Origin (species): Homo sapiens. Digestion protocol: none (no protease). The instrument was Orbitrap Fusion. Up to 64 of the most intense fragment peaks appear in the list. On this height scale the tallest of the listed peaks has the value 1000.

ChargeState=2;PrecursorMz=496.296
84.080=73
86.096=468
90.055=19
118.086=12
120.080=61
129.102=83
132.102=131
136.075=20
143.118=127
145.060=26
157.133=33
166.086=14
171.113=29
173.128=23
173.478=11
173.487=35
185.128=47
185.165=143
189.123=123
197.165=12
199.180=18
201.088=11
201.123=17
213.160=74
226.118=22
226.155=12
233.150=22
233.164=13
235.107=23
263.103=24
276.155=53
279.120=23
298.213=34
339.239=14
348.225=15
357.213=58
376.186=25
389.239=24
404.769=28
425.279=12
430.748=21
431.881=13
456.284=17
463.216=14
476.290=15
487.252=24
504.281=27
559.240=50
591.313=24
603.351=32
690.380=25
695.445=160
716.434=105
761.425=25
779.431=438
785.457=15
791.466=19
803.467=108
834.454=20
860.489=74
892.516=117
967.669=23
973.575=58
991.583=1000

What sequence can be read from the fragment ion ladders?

Precursor m/z 496.296 at 2+ works out to 990.577 Da neutral mass.

y ladder from the C-terminus, baseline water + proton = 19.018:
y1 132.102: +113.084 = L/I
y2 189.123: +57.021 = G
y3 276.155: +87.032 = S
y4 389.239: +113.084 = L/I
y? 779.431: +390.192 = a stretch of undetermined residues
y? 892.516: +113.085 = L/I
The last y ion falls 99.07 short of MH+, which corresponds to V

Stepping through the b ions from the N-terminus, beginning from a proton (1.007):
b2 213.160: +212.153 = perhaps L/I + V (order unknown)
b4 456.284: +243.124 = perhaps D + K, or R + S (order unknown)
b5 603.351: +147.067 = F
b6 716.434: +113.083 = L/I
b7 803.467: +87.033 = S
b8 860.489: +57.022 = G
The gap from the last b ion to the whole peptide (MH+, less water) is 113.09, which corresponds to L/I

Partial sequence: VL<gap 243.124>FLSGL. Each L may be isoleucine.

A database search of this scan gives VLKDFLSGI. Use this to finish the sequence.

KD accounts for the 243.124 gap (calc. 243.122).
Calculated mass 990.575 Da; observed 990.577 Da.

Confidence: 99%
Peak identities:
mz,ion
84.080,K-NH3 immonium
86.096,L/I immonium
120.080,F immonium
132.102,y1
145.060,internal SG
171.113,y2-H2O
173.128,internal LS-CO
185.165,a2
189.123,y2
201.123,internal LS
213.160,b2
235.107,internal DF-CO
263.103,internal DF
276.155,y3
357.213,internal LKD
376.186,internal DFL
389.239,y4
430.748,b8^2
456.284,b4
463.216,internal DFLS
504.281,internal LKDF
603.351,b5
716.434,b6
761.425,y7-H2O
779.431,y7
785.457,b7-H2O
803.467,b7
860.489,b8
892.516,y8
991.583,p